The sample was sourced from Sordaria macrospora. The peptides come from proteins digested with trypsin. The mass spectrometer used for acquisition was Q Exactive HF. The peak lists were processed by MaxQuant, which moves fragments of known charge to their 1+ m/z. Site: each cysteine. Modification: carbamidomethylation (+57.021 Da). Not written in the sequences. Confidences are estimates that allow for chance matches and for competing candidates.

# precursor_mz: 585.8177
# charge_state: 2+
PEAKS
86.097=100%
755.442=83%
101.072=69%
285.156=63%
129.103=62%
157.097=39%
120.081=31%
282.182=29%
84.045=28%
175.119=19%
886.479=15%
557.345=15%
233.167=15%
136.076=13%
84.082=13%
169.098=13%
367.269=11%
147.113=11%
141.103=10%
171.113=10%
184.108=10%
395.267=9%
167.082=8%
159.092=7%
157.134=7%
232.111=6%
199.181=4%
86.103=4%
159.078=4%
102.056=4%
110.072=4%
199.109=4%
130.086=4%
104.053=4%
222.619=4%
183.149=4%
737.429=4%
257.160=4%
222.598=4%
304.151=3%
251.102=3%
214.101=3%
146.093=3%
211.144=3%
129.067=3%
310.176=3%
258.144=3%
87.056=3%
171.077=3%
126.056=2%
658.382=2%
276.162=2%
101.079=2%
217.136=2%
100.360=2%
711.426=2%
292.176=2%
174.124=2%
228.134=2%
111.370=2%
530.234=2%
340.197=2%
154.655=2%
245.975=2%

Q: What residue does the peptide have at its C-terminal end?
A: Arginine (R).

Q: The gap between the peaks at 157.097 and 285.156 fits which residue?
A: They sit 128.059 apart, and that matches glutamine (Q) (residue mass 128.059).

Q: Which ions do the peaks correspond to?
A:
y1 +R	175.119
y5	557.345
y6 +T	658.382
y7 +P	755.442
y8 +M	886.479
b2 +GV	157.097
b3 +Q	285.156
y7-H2O	737.429
a2	129.103
a3	257.160
int(PA-CO)	141.103
int(PA)	169.098
int(PT-CO)	171.113
int(PT)	199.109
int(VQ)	228.134
int(PAL)	282.182
imm. Q-NH3	84.045
imm. L/I	86.097
imm. Q	101.072
imm. M	104.053

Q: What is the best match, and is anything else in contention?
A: GVQMPTPALTR (confidence 99%)

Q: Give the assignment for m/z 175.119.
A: The identity of the m/z 175.119 peak is y1: the last residue (R), charge 1+.

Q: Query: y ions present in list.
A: y1, y5, y6, y7 and y8.

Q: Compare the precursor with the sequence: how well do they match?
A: The deviation from the calculated m/z of 585.8186 is -1.6 ppm.

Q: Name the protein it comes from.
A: 5'-3' exoribonuclease (SMACR_02370, A0A8S8ZRR8), residues 848 to 858.